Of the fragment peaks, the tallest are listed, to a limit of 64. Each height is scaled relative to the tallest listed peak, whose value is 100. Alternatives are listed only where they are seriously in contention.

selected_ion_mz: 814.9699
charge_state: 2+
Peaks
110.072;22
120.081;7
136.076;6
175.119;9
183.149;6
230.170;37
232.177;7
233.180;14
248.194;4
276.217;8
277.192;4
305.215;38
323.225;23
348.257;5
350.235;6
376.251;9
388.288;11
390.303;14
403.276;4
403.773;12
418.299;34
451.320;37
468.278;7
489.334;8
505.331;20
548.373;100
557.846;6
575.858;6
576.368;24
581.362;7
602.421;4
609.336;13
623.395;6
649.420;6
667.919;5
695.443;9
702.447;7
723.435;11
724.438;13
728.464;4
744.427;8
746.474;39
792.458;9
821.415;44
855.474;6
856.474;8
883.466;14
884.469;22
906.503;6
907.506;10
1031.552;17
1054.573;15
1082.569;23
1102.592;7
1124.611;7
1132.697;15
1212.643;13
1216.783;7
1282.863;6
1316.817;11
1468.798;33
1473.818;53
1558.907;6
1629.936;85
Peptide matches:
1. [TMTpro]-LSAFC[Carbamidomethyl]PTPK[TMTpro] - 99%
Modifications: a TMTpro tag on the N-terminus, carbamidomethylation on C5 and a TMTpro tag on K9
Molecular formula: C62[13C]14H123N13[15N]4O19S
Precursor error: -0.0 ppm
Intensity explained: 36%
Bonds covered: 8 of 8
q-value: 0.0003
From protein: Pyrroline-5-carboxylate reductase (PYCR1, A0A9F3QTB6)
Position in protein: 108-116
Organism: Python bivittatus
Ion assignments:
120.081 immonium F
305.215 whole tag
390.303 a1
418.299 b1
451.320 y1
505.331 b2
548.373 y2
576.368 b3
649.420 y3
695.443 a4
723.435 b4
728.464 y4-H2O
746.474 y4
855.474 a5
883.466 b5
906.503 y5
1124.611 y7

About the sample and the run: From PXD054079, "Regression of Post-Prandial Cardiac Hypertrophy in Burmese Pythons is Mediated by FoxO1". The sample was prepared from Python bivittatus. The sample: material: heart ventricle tissue; mixed: pooled feeding timepoints (TMT multiplex). Proteins were proteolysed with trypsin. Instrument | Q Exactive HF-X. Note that fragments of known charge are reported as if singly charged.